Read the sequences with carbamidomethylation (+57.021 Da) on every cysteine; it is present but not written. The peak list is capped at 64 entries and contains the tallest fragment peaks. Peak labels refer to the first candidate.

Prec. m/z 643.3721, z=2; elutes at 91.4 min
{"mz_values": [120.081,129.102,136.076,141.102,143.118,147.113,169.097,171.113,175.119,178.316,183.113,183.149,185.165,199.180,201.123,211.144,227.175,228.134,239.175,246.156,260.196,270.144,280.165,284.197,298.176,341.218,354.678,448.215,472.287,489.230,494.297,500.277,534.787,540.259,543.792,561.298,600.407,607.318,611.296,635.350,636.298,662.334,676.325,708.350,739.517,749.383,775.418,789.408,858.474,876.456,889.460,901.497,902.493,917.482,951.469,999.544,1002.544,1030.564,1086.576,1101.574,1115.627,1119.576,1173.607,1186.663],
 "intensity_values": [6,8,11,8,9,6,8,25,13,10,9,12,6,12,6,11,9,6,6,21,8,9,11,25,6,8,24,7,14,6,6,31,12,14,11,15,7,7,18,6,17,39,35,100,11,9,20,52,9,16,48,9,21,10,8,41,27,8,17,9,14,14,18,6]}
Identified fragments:
147.113	y1
260.196	y2
662.334	y6
775.418	y7
889.460	y8
1002.544	y9
1115.627	y10
1186.663	y11
171.113	b2
284.197	b3
129.102	y1-H2O
494.297	b5-NH3
143.118	a2
341.218	internal LLN
Potential peptides:
1. VALLNIGTEDIK	confident, 99%
Mods: none
Calculated monoisotopic mass: 1284.7289 Da
Precursor error: +0.6 ppm
Matched intensity: 25%
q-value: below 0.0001
Looks chimeric with: AADIVHTPAVSGVPASFMR (3+), giving y1 175.119, y4 540.259, b6 607.318, y5 611.296, y6 708.350, b9 876.456, y9 951.469, b12 1119.576

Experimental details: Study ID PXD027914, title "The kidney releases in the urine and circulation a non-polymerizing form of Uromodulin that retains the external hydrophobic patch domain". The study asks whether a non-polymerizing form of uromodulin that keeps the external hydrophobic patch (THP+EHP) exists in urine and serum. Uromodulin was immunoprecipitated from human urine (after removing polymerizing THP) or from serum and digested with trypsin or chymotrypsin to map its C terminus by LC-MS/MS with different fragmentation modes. The peptides result from digestion with trypsin. Fragmentation = HCD.